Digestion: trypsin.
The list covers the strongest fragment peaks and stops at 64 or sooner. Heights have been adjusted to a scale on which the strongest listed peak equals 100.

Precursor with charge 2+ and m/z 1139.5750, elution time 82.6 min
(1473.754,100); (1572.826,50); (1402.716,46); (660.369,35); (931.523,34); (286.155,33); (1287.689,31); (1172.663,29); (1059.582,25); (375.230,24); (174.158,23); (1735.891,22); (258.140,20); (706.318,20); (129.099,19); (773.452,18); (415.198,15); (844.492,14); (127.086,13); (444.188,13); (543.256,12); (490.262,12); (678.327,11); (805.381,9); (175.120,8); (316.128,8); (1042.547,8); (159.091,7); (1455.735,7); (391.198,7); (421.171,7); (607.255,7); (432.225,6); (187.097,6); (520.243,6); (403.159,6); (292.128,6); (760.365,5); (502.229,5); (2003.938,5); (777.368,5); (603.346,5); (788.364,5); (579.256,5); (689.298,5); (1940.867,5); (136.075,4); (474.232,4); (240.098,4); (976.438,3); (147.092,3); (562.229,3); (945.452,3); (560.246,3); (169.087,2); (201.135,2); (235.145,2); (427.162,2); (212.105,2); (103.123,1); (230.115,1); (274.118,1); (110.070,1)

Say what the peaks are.
136.075 immonium Y, 159.091 immonium W, 175.120 y1, 286.155 b2, 292.128 internal-QY, 316.128 internal-WE, 391.198 internal-QYV, 403.159 internal-EQY-H2O, 415.198 b3, 421.171 internal-EQY, 444.188 internal-WEQ, 490.262 y4, 520.243 internal-EQYV, 543.256 b4, 603.346 y5, 607.255 internal-WEQY, 660.369 y6, 678.327 a5, 689.298 b5-NH3, 706.318 b5, 773.452 y7, 788.364 b6-NH3, 805.381 b6, 844.492 y8, 931.523 y9, 1042.547 y10-NH3, 1059.582 y10, 1172.663 y11, 1287.689 y12, 1402.716 y13, 1455.735 y14-H2O, 1473.754 y14, 1572.826 y15, 1735.891 y16

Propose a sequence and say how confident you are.
  VWEQYVADDLQSALGLDSLR - confident

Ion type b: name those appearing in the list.
b2, b3, b4, b5 and b6.

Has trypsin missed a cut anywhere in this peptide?
The peptide contains none.

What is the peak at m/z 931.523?
Ion y9 is the peak at m/z 931.523: the last 9 residues (SALGLDSLR), charge 1+.

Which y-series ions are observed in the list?
y1, y4, y5, y6, y7, y8, y9, y10, y11, y12, y13, y14, y15 and y16.